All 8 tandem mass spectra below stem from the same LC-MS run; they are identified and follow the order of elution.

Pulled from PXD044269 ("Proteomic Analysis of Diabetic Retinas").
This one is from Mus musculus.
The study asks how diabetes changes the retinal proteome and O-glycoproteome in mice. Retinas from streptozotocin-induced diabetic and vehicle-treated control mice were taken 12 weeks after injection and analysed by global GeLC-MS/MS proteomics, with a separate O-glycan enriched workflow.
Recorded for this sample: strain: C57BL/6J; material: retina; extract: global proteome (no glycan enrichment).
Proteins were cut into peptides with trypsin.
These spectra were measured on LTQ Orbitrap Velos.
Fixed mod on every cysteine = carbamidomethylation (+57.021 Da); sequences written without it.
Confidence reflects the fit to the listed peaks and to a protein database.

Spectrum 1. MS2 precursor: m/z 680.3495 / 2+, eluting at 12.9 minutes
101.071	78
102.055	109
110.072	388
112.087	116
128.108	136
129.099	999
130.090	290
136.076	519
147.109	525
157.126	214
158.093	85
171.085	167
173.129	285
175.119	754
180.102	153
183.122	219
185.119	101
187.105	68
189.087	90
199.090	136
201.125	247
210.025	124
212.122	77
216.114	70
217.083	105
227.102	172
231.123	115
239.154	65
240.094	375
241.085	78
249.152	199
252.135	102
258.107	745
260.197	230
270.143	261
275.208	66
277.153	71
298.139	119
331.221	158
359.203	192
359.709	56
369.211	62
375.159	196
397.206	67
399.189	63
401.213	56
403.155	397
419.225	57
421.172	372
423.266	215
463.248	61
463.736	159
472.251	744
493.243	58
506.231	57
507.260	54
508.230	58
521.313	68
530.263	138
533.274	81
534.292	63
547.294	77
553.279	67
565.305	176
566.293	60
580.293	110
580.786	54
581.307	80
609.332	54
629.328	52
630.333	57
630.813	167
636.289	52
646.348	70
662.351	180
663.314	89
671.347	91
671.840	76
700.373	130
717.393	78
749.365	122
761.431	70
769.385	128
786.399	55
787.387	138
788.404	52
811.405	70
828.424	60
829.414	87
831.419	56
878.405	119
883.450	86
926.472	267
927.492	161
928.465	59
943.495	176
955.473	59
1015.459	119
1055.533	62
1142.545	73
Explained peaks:
* 175.119 = y1
* 331.221 = y2
* 547.294 = y4
* 717.393 = y6
* 359.203 = y6^2+
* 943.495 = y8
* 472.251 = y8^2+
* 580.293 = y10^2+
* 630.813 = y11^2+
* 201.125 = b2
* 158.093 = y1-NH3
* 530.263 = y4-NH3
* 629.328 = y5-NH3
* 700.373 = y6-NH3
* 828.424 = y7-H2O
* 829.414 = y7-NH3
* 926.472 = y8-NH3
* 463.248 = y8-H2O^2+
* 463.736 = y8-NH3^2+
* 1142.545 = y10-NH3
* 270.143 = b3-H2O
* 399.189 = b4-H2O
* 173.129 = a2
* 671.347 = precursor-H2O^2+
* 671.840 = precursor-NH3^2+
* 298.139 = PEA internal
* 397.206 = PEAV internal
* 102.055 = E immonium
* 112.087 = R-NH3 immonium
Leading candidate: VTSEPEAVSERR [99%]
Modified residues: none; Precursor mass error: +4.0 ppm; Bond coverage: 7 of 11; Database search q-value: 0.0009; From protein: Microtubule-associated protein 2 (Map2, P20357); Position in protein: 518-529

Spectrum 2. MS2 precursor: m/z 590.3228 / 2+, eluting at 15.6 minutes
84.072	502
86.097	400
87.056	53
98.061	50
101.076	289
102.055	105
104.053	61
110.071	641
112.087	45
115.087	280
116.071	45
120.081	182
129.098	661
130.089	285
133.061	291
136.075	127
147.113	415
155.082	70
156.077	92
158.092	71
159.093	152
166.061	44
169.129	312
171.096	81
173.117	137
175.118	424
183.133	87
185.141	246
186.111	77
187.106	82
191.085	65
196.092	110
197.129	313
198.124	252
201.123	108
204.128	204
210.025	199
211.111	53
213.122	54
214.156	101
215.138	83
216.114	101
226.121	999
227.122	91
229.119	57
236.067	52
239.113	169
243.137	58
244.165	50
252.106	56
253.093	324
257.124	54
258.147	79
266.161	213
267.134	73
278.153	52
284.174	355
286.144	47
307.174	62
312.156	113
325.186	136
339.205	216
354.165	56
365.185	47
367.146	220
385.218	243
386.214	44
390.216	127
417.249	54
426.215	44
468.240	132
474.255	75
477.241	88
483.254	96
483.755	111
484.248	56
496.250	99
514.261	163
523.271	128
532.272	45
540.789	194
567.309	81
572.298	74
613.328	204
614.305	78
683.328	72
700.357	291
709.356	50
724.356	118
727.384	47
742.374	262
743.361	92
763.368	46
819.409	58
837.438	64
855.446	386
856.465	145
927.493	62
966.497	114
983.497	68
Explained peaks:
* 147.113 = y1
* 284.174 = y2
* 385.218 = y3
* 514.261 = y4
* 613.328 = y5
* 307.174 = y5^2+
* 742.374 = y6
* 855.446 = y7
* 983.497 = y8
* 540.789 = y9^2+
* 197.129 = b2
* 325.186 = b3
* 567.309 = b5
* 130.089 = y1-NH3
* 266.161 = y2-H2O
* 496.250 = y4-H2O
* 724.356 = y6-H2O
* 837.438 = y7-H2O
* 966.497 = y8-NH3
* 483.254 = y8-H2O^2+
* 483.755 = y8-NH3^2+
* 532.272 = y9-NH3^2+
* 339.205 = PQI internal
* 86.097 = L/I immonium
* 102.055 = E immonium
* 110.071 = H immonium
Leading candidate: VPQIEVETHK [99%]
Modified residues: none; Precursor mass error: +1.3 ppm; Bond coverage: 9 of 9; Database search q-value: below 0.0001; From protein: Cytoplasmic dynein 1 heavy chain 1 (Dync1h1, Q9JHU4); Position in protein: 2550-2559

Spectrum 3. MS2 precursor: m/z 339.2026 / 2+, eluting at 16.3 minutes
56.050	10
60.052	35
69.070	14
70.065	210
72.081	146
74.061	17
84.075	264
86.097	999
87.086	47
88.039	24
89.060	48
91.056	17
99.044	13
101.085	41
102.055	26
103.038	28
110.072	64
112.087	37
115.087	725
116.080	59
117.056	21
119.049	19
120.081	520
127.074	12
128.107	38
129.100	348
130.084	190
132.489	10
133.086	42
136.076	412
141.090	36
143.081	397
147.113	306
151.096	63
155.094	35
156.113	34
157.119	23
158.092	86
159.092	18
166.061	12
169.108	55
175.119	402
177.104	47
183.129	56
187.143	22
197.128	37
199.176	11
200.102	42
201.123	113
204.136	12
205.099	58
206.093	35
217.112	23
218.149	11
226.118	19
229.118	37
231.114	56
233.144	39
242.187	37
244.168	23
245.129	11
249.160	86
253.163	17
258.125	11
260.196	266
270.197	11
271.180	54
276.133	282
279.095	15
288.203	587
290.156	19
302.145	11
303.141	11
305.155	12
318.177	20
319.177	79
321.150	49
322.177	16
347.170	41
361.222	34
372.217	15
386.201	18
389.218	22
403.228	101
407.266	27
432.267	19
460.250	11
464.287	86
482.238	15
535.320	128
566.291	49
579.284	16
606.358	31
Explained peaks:
* 147.113 = y1
* 218.149 = y2
* 464.287 = y4
* 535.320 = y5
* 606.358 = y6
* 143.081 = b2
* 460.250 = b5
* 129.100 = y1-H2O
* 201.123 = y2-NH3
* 115.087 = a2
* 389.218 = AAFV internal
* 72.081 = V immonium
* 120.081 = F immonium
Leading candidate: AAAFVAK [95%]
Modified residues: none; Precursor mass error: -0.2 ppm; Bond coverage: 5 of 6; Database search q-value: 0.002; From protein: ATP-dependent RNA helicase DHX58 (Dhx58, Q99J87); Position in protein: 33-39

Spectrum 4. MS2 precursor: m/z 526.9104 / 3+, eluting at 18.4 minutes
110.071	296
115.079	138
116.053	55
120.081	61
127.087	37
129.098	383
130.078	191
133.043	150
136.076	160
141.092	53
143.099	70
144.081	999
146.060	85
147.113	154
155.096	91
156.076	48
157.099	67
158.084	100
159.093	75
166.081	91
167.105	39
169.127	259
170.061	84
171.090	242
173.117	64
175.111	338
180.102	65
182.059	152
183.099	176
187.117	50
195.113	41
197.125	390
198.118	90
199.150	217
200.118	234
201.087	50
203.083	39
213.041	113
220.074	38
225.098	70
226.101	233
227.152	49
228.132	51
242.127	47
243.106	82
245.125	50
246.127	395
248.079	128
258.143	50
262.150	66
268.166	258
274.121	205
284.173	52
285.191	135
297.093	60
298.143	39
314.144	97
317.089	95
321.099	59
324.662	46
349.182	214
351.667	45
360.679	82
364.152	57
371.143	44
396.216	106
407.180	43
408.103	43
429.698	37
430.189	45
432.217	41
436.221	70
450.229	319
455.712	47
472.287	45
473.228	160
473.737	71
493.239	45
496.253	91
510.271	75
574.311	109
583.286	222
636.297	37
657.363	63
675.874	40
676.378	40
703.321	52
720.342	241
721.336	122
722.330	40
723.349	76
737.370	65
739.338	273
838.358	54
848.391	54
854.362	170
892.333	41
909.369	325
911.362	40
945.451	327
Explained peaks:
* 496.253 = y4
* 583.286 = y5
* 720.342 = y6
* 360.679 = y6^2+
* 848.391 = y7
* 945.451 = y8
* 473.228 = y8^2+
* 408.103 = b3
* 703.321 = y6-NH3
* 351.667 = y6-H2O^2+
* 220.074 = a2
* 110.071 = H immonium
* 133.043 = C(cam) immonium
* 136.076 = Y immonium
Leading candidate: SCCLIPQHSGTYR [90%]
Modified residues: only the fixed ones; Precursor mass error: +0.9 ppm; Bond coverage: 6 of 12; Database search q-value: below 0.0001; From protein: Gamma-crystallin B (Crygb, P04344); Position in protein: 78-90

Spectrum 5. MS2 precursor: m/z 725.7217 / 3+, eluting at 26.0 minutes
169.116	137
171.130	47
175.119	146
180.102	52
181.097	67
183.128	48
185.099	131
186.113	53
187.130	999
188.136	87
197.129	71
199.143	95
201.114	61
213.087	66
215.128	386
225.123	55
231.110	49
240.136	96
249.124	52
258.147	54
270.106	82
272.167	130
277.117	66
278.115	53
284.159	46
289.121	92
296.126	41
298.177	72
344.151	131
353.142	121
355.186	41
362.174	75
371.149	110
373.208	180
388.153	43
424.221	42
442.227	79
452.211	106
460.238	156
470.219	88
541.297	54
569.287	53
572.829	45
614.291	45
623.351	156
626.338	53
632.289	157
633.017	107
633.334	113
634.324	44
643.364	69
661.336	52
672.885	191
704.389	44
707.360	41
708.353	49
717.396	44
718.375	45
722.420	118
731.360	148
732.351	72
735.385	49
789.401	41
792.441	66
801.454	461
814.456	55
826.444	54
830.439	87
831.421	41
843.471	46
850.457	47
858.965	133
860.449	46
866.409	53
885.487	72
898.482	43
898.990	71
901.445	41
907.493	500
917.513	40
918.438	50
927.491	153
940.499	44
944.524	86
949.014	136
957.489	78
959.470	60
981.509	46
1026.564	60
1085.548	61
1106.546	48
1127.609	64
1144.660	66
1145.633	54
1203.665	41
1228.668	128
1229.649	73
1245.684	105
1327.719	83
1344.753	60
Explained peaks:
* 175.119 = y1
* 272.167 = y2
* 643.364 = y5
* 843.471 = y7
* 944.524 = y8
* 1144.660 = y10
* 572.829 = y10^2+
* 1245.684 = y11
* 623.351 = y11^2+
* 1344.753 = y12
* 672.885 = y12^2+
* 722.420 = y13^2+
* 801.454 = y15^2+
* 858.965 = y16^2+
* 907.493 = y17^2+
* 362.174 = b3
* 626.338 = y5-NH3
* 826.444 = y7-NH3
* 927.491 = y8-NH3
* 1026.564 = y9-NH3
* 1127.609 = y10-NH3
* 1228.668 = y11-NH3
* 1327.719 = y12-NH3
* 792.441 = y15-H2O^2+
* 850.457 = y16-NH3^2+
* 898.482 = y17-H2O^2+
* 898.990 = y17-NH3^2+
* 197.129 = b2-H2O
* 298.177 = b3-CH4SO
* 704.389 = precursor-CH4SO^3+
* 240.136 = GTV-H2O internal
* 258.147 = GTV internal
Leading candidate: TIM[+15.9949]PDGTVVTTVTTVQSRPR [99%]
Modified residues: oxidation on M3; Precursor mass error: +3.1 ppm; Bond coverage: 12 of 19; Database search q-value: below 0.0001

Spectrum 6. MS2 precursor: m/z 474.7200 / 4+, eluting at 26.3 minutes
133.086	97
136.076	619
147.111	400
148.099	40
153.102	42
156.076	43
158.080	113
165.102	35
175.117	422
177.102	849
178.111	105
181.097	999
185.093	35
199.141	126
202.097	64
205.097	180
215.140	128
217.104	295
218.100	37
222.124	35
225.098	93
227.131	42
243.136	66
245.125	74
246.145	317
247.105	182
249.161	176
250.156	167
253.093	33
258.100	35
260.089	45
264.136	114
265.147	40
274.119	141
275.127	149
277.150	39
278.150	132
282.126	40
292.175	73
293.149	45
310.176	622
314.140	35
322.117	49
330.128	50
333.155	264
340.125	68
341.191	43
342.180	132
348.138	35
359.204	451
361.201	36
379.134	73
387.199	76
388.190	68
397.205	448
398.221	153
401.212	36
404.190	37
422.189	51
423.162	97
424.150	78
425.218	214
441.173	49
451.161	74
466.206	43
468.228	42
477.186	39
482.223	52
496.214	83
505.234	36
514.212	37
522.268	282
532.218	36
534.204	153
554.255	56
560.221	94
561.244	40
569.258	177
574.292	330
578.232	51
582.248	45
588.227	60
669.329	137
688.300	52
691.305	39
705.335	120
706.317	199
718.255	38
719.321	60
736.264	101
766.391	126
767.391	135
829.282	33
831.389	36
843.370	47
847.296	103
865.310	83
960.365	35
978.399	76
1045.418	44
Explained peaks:
* 147.111 = y1
* 310.176 = y2
* 482.223 = y4
* 569.258 = y5
* 706.317 = y6
* 843.370 = y7
* 422.189 = y7^2+
* 1045.418 = y9
* 205.097 = b2
* 333.155 = b3
* 496.214 = b4
* 293.149 = y2-NH3
* 688.300 = y6-H2O
* 514.212 = y9-H2O^2+
* 177.102 = a2
* 260.089 = SGD internal
* 340.125 = SDH internal
* 477.186 = SDHH internal
* 136.076 = Y immonium
Leading candidate: GFQYILESDHHSGDYK [99%]
Modified residues: none; Precursor mass error: +1.2 ppm; Bond coverage: 10 of 15; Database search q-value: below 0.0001; From protein: Beta-crystallin A4 (Cryba4, Q9JJV0); Position in protein: 159-174

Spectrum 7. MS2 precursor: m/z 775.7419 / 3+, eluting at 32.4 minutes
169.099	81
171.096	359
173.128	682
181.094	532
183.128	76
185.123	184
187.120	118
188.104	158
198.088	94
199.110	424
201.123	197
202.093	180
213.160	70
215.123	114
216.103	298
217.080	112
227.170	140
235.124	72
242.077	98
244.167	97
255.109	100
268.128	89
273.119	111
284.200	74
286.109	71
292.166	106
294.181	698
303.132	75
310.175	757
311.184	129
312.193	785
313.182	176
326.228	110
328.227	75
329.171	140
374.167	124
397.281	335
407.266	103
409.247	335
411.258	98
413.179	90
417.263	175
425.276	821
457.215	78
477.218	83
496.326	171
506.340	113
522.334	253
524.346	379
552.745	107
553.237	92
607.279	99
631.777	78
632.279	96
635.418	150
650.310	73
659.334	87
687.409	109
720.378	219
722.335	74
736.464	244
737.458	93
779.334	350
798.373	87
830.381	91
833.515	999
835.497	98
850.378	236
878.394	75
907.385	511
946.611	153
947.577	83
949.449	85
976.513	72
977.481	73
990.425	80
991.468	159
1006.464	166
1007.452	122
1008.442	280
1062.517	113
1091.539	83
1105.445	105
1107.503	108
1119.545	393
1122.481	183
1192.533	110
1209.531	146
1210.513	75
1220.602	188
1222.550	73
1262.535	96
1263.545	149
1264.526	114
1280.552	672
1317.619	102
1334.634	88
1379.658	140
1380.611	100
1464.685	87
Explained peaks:
* 310.175 = y2
* 409.247 = y3
* 522.334 = y4
* 635.418 = y5
* 736.464 = y6
* 833.515 = y7
* 417.263 = y7^2+
* 946.611 = y8
* 976.513 = y18^2+
* 273.119 = b3
* 374.167 = b4
* 830.381 = b9
* 1280.552 = b13
* 292.166 = y2-H2O
* 255.109 = b3-H2O
* 413.179 = b5-H2O
* 1262.535 = b13-H2O
* 1263.545 = b13-NH3
* 631.777 = b13-H2O^2+
* 294.181 = LPT-H2O internal
* 303.132 = SNT internal
* 312.193 = LPT internal
* 328.227 = TLL internal
* 425.276 = LPTL internal
* 524.346 = PTLLV internal
* 687.409 = PTLLVY internal
* 632.279 = b13-H2O^2+ isotope
Leading candidate: ASNTGAGDRFSTDVLPTLLVYK [99%]
Modified residues: none; Precursor mass error: +1.1 ppm; Bond coverage: 11 of 21; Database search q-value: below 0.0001; From protein: Phosducin (Pdc, Q9QW08); Position in protein: 170-191

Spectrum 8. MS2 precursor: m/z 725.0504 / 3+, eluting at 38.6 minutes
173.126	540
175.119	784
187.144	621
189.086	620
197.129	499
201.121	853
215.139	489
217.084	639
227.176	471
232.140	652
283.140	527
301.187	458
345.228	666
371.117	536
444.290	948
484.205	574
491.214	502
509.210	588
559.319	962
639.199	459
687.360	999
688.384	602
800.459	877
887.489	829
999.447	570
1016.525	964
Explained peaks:
* 175.119 = y1
* 232.140 = y2
* 345.228 = y3
* 444.290 = y4
* 559.319 = y5
* 800.459 = y7
* 887.489 = y8
* 1016.525 = y9
* 217.084 = b2
* 371.117 = b4-H2O
* 484.205 = b5-H2O
* 189.086 = a2
* 187.144 = LT-CO internal
* 197.129 = LT-H2O internal
* 215.139 = LT internal
* 227.176 = LI internal
Leading candidate: SEGDLILTLSQESLQDVLGR [90%]
Modified residues: none; Precursor mass error: +0.9 ppm; Bond coverage: 9 of 19; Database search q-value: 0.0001; From protein: E1A-binding protein p400 (Ep400, Q8CHI8); Position in protein: 1727-1746